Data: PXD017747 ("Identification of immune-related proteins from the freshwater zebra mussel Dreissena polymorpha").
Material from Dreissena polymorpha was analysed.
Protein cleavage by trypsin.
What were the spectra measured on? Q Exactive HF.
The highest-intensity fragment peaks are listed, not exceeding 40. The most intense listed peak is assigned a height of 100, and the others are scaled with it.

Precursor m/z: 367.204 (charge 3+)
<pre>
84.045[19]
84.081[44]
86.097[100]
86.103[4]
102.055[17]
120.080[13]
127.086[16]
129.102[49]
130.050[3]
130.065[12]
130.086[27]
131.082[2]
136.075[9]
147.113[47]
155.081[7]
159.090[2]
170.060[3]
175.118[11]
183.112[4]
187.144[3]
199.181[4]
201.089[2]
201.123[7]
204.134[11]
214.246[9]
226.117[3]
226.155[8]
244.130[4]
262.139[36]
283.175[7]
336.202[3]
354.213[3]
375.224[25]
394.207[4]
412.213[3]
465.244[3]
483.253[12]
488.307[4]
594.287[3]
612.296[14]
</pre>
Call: GPKAEEILDK
Match probability: 0.99
Also possible: none
Modifications: none | Monoisotopic mass: 1098.5921 Da | Backbone bonds with an ion: 8 of 9 | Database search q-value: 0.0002 | Protein match: Large ribosomal subunit protein uL5 (DPMN_069290, A0A9D3Z382) | Protein positions: 23-32 | Protein's organism: Dreissena polymorpha | Observed mass: 1098.590 Da | Order not shown by the fragments: G1-P2
Labelled peaks:
imm E-H2O 84.045
imm K-NH3 84.081
imm L/I 86.097
imm E 102.055
a2 127.086
y1-H2O 129.102
y1-NH3 130.086
y1 147.113
b2 155.081
internal PK 226.155
y2-H2O 244.130
y2 262.139
b3 283.175
b4-H2O 336.202
b4 354.213
y3 375.224
b5-H2O 465.244
b5 483.253
y4 488.307
b6-H2O 594.287
b6 612.296